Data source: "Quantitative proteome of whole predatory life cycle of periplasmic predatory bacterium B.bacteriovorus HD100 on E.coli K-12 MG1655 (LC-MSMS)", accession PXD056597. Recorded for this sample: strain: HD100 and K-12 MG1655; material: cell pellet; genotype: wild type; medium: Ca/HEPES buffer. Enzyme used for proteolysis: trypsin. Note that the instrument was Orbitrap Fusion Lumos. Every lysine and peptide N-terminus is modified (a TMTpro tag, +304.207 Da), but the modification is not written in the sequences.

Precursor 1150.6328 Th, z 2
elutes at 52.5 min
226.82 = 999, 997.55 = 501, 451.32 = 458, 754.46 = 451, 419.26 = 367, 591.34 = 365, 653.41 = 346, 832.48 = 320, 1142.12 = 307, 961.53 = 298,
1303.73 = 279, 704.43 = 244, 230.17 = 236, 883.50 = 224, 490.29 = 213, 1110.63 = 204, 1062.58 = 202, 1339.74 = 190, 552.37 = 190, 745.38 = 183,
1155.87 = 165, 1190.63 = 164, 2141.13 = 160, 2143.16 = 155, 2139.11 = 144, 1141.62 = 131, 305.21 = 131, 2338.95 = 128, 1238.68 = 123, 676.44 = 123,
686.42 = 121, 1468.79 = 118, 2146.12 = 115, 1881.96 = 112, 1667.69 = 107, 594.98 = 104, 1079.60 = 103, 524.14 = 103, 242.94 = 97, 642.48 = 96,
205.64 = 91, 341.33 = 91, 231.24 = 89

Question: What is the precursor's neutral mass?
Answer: Neutral mass: 2299.251 Da; formula: (m/z − 1.00728) × 2.

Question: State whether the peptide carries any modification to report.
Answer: Modifications to report: none.

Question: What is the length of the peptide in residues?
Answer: Number of residues: 15.

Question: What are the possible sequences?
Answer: NATLQETQINETTTK - 99%

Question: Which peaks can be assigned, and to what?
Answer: 997.55 = y6 | 451.32 = y1 | 754.46 = y4 | 419.26 = b1 | 591.34 = b3 | 653.41 = y3 | 832.48 = b5 | 1142.12 = prec-NH3 2+ | 961.53 = b6 | 1303.73 = b9 | 704.43 = b4 | 883.50 = y5 | 490.29 = b2 | 1110.63 = y7 | 1062.58 = b7 | 1339.74 = y9 | 552.37 = y2 | 1190.63 = b8 | 1141.62 = prec-H2O 2+ | 305.21 = whole tag | 1238.68 = y8 | 686.42 = b4-H2O | 1468.79 = y10

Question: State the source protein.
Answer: Phenylalanine--tRNA ligase beta subunit (pheT, Q6MMJ1), residues 785 to 799.